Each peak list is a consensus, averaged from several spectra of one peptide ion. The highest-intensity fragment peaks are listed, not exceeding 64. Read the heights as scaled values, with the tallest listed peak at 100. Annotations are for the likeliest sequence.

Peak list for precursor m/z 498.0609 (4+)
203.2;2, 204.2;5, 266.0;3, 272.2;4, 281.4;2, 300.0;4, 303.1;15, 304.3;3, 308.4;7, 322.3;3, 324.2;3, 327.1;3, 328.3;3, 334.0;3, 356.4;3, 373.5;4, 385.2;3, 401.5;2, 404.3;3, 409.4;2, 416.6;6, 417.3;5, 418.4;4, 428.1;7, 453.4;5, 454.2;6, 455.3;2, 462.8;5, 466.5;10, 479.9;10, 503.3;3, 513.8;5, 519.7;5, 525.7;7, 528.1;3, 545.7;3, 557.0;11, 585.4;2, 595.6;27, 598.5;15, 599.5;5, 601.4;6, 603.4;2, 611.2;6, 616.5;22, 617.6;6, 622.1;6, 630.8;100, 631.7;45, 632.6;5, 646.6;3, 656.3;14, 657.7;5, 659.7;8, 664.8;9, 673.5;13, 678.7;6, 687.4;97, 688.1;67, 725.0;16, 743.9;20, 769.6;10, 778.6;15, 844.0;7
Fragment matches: 204.2 y2+ +GK, 303.1 y3+ +V, 503.3 y5+ +SL, 616.5 y6+ +L, 725.0 y14++, 327.1 b3+ +RLG, 428.1 b4+ +T, 656.3 b6+ +LD, 769.6 b7+ +I, 595.6 b11++, 630.8 b12++ +A, 687.4 b13++ +I, 743.9 b14++ +L, 778.6 b15-H2O++, 617.6 y6+ isotope
Suggested sequence: RLGTLDILHGLAILSLVGK, probability 99%
Mods: none; Theoretical neutral mass: 1988.2146 Da; Explained intensity: 51%; Bond coverage: 11 of 18; Protein match: Aspartokinase (hom3, O60163); Location: 421-439; Organism: Schizosaccharomyces pombe

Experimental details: Organism: Schizosaccharomyces pombe. Fragmentation by CID. Fragment m/z values are accurate only to about 0.5.